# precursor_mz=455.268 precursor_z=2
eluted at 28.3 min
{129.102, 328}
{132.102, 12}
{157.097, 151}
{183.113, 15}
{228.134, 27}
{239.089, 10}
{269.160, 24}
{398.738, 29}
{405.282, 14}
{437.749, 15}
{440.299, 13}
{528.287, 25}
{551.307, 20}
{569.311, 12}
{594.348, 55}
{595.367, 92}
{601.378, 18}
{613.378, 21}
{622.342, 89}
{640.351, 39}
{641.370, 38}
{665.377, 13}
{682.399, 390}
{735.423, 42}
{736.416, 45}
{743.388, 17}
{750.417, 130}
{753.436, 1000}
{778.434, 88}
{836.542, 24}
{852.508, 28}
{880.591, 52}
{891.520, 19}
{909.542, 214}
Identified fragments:
132.102: y(1) +L
269.160: y(2) +H
595.367: y(5) +GRL
682.399: y(6) +S
753.436: y(7) +A
852.508: y(8) +V
157.097: b(2) +GV
228.134: b(3) +A
528.287: b(6) +SGR
641.370: b(7) +L
778.434: b(8) +H
665.377: y(6)-NH3
735.423: y(7)-H2O
736.416: y(7)-NH3
129.102: a(2)
613.378: a(7)
Best match: GVASGRLHL
Certainty: high, 99%
PTMs: none | Formula: C39H68N14O11 | Theoretical neutral mass: 908.5192 Da | Cleavages seen: 7 of 8 | Protein: Sorting nexin-19 (SNX19, Q92543) | Stretches of unproven order: G5-R6

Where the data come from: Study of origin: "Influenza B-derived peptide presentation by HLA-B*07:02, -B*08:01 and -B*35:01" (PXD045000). Organism(s): Homo sapiens. Experimental condition: strain: C1R.B*07:02; material: B-lymphoblastoid cells; genotype: transfected with HLA-B*07:02; treatment: uninfected; extract: HLA class I peptides immunopurified with W6/32 antibody; fraction: pool 5. The peptides were measured without protease digestion. Acquisition instrument: Q Exactive.